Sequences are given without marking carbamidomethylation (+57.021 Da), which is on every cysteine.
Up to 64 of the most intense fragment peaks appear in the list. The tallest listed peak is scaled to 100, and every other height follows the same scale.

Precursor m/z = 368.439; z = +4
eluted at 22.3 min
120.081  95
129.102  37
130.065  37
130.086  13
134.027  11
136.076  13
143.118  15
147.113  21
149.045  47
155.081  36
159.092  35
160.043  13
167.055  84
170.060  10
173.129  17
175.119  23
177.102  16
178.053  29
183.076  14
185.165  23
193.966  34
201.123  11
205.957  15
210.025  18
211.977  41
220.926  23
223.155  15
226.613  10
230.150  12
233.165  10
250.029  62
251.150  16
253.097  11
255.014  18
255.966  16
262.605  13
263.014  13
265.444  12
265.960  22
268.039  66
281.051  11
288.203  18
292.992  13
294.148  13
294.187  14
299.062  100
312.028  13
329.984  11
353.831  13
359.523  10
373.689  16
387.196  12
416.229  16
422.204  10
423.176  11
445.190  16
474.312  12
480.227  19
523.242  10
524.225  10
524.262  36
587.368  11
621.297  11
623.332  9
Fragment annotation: 147.113 (y1 +K), 294.148 (y2 +M(ox)), 480.227 (y3 +W), 129.102 (y1-H2O), 130.086 (y1-NH3), 230.150 (y2-CH4SO), 416.229 (y3-CH4SO), 183.076 (b2-NH3), 523.242 (b5-H2O), 524.225 (b5-NH3), 387.196 (b7-H2O++), 120.081 (F immonium), 159.092 (W immonium)
Sequence: QAGFHIHSLWM(ox)K
Match confidence: 90%
Chemical formula: C68H99N19O16S | Share of listed intensity explained: 21% | Bond coverage: 3 of 11 | Organism: Homo sapiens

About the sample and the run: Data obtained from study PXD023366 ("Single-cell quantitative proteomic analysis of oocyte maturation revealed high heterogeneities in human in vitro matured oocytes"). The sample derives from Homo sapiens. Sample conditions: material: oocyte (single cell); time: germinal vesicle stage; treatment: none (immature). For digestion, trypsin was used. MS/MS on Q Exactive HF, fragmentation by HCD.